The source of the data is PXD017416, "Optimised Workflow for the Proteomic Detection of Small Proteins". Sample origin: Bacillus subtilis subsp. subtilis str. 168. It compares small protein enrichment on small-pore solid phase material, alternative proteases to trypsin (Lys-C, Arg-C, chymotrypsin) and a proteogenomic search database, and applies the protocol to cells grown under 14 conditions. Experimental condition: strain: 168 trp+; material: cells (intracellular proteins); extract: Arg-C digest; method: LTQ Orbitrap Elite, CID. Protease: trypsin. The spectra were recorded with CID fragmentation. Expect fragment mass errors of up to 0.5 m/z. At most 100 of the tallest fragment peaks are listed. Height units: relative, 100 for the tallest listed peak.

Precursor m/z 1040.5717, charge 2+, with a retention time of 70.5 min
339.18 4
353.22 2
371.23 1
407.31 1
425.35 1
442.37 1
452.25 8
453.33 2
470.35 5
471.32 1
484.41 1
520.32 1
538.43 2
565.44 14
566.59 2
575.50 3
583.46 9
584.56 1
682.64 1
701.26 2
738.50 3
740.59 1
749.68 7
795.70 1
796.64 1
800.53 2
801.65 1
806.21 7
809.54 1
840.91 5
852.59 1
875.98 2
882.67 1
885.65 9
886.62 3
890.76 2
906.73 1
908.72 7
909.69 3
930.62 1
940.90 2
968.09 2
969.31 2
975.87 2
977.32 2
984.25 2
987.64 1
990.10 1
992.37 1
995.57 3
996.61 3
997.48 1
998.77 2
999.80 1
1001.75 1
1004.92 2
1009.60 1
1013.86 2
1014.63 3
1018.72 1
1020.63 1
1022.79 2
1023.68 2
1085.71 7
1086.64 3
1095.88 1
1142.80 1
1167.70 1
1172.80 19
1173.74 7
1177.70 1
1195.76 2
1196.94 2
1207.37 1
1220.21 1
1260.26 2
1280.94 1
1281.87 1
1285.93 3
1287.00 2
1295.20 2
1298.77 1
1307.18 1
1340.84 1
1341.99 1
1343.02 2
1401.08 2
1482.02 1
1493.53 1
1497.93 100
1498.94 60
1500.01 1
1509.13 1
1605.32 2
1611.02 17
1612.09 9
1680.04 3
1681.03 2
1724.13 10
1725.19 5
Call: TVGVIIPDISSIFYSELAR (confidence 99%)
PTMs: none
Formula: C96H154N22O29
Error: +1.7 ppm
Explained intensity: 74%
Backbone bonds with an ion: 12 of 18
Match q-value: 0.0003
Protein match: Catabolite control protein A (ccpA, P25144)
Residues whose order the peaks leave open: T1-V2, G3-V4, S15-R19
Fragment matches:
| m/z | ion |
|---|---|
| 452.25 | b5-18 |
| 453.33 | b5-18 iso1 |
| 565.44 | b6-18 |
| 566.59 | b6-18 iso1 |
| 575.50 | y5 |
| 583.46 | b6 |
| 584.56 | b6 iso1 |
| 701.26 | y12^2 |
| 738.50 | y6 |
| 749.68 | y13^2 |
| 806.21 | y14^2 |
| 885.65 | y7 |
| 886.62 | y7 iso1 |
| 908.72 | b9 |
| 909.69 | b9 iso1 |
| 940.90 | y17^2 |
| 998.77 | y8 |
| 999.80 | y8 iso1 |
| 1085.71 | y9 |
| 1086.64 | y9 iso1 |
| 1172.80 | y10 |
| 1173.74 | y10 iso1 |
| 1285.93 | y11 |
| 1287.00 | y11 iso1 |
| 1497.93 | y13 |
| 1498.94 | y13 iso1 |
| 1611.02 | y14 |
| 1612.09 | y14 iso1 |
| 1724.13 | y15 |
| 1725.19 | y15 iso1 |